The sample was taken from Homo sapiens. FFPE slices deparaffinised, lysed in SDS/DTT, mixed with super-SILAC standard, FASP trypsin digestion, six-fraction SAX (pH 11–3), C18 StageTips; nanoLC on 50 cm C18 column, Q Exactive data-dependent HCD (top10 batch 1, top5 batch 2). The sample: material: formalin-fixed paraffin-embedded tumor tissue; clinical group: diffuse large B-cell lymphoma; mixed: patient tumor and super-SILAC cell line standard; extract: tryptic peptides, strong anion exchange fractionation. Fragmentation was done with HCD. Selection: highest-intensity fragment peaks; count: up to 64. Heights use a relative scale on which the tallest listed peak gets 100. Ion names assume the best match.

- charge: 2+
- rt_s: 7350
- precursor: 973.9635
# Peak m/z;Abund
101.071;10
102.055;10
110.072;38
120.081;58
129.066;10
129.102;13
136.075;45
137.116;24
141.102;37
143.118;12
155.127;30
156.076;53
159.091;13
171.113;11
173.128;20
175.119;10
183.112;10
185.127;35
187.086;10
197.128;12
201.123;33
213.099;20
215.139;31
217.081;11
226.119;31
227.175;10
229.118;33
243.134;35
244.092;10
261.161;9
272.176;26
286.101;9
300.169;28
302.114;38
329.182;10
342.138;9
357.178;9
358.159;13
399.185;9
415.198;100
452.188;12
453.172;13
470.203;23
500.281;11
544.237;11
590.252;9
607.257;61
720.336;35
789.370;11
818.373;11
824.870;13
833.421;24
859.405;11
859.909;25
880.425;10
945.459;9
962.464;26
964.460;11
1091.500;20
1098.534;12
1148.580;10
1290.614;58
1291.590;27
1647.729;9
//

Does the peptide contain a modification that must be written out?
None to report.

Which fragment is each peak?
156.076 [y1], 213.099 [y2], 342.138 [y3], 470.203 [y4], 607.257 [y5], 720.336 [y6], 833.421 [y7], 962.464 [y8], 1091.500 [y9], 1290.614 [y11], 1647.729 [y14], 300.169 [b2], 415.198 [b3], 452.188 [y4-H2O], 453.172 [y4-NH3], 945.459 [y8-NH3], 859.405 [b14-NH3 2+], 272.176 [a2], 201.123 [DL-CO internal], 215.139 [LE-CO internal], 227.175 [IL internal], 229.118 [DL internal], 243.134 [LE internal], 302.114 [WD internal], 358.159 [DLE internal], 544.237 [WDLE internal], 101.071 [immonium Q], 102.055 [immonium E], 110.072 [immonium H], 159.091 [immonium W]

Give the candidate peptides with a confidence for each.
1) LWDLEAQEEILHQEGH | 98%

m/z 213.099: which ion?
m/z 213.099 is due to y2, that is, the last 2 residues (GH), charge 1+.